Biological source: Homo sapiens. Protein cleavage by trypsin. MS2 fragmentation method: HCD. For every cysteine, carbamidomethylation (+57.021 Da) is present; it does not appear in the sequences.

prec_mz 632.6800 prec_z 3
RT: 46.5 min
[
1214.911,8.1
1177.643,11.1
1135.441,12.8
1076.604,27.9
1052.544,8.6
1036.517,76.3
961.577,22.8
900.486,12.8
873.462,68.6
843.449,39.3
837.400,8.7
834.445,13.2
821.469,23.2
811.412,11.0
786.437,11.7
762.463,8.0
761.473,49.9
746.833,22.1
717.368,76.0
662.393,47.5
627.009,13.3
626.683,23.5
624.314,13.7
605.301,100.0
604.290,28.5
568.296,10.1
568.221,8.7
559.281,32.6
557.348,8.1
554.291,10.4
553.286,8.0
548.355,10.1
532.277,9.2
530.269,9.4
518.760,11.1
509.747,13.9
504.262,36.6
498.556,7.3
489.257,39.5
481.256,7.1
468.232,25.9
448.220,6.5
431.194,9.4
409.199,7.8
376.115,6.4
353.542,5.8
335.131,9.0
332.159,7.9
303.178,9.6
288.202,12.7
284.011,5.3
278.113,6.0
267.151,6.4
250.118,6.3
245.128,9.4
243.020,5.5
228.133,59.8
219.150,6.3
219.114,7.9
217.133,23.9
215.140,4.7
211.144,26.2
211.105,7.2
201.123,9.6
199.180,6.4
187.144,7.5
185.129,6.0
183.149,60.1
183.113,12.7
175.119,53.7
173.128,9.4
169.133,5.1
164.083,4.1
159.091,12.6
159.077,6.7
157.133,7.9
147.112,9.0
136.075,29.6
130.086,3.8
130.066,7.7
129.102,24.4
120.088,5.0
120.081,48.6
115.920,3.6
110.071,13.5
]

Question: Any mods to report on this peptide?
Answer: No modification to report.

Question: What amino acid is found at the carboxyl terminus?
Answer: Arginine [R].

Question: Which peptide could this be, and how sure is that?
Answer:
- PIDKQHTDTVVNFLIR (very high)

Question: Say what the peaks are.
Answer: 110.071 (H immonium), 120.081 (F immonium), 173.128 (int(TV-28)), 175.119 (y1), 183.113 (int(TV-18)), 183.149 (a2), 201.123 (int(TV)), 211.144 (b2), 288.202 (y2), 468.232 (b8(2+)), 509.747 (b9-18(2+)), 518.760 (b9(2+)), 548.355 (y4), 559.281 (b10-18(2+)), 568.296 (b10(2+)), 626.683 (precursor-18(3+)), 627.009 (precursor-17(3+)), 662.393 (y5), 761.473 (y6), 834.445 (y14-18(2+)), 843.449 (y14(2+)), 961.577 (y8), 1036.517 (b9), 1076.604 (y9), 1177.643 (y10)

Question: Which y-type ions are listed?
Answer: y1, y2, y4, y5, y6, y8, y9, y10 and y14.

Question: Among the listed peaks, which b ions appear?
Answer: b2, b8, b9 and b10.